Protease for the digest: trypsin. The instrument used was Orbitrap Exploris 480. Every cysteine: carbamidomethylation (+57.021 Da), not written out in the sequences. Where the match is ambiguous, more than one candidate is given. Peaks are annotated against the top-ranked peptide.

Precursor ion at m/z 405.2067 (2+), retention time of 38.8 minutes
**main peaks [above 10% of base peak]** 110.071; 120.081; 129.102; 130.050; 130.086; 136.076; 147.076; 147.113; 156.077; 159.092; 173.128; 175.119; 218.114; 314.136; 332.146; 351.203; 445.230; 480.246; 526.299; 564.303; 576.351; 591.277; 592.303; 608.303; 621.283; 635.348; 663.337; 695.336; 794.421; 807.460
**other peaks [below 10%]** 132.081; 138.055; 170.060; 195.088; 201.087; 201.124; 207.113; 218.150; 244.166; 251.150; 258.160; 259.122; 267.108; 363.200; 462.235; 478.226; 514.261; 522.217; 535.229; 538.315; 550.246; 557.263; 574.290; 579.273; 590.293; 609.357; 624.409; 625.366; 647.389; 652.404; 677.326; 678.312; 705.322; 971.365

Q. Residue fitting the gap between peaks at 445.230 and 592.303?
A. Gap 147.073: phenylalanine (F), residue mass 147.068.

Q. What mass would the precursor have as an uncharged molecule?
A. That works out to 808.399 Da: (m/z − 1.00728) × 2.

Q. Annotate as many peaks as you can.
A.
y1 +Q 147.076
y2 +A 218.114
b2 +GH 195.088
b3 +H 332.146
b4 +L 445.230
b5 +F 592.303
b6 +A 663.337
y1-NH3 130.050
y2-NH3 201.087
b3-H2O 314.136
b5-H2O 574.290
a5 564.303
H immonium 110.071
F immonium 120.081

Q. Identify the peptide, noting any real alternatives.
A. GHHLFAQ
Confidence: 0.95

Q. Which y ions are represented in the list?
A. y1 and y2.

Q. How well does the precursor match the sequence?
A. Compared with the calculated m/z (405.2063), the error amounts to +1.0 ppm.

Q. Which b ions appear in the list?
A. b2, b3, b4, b5 and b6.

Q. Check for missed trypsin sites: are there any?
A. There are none.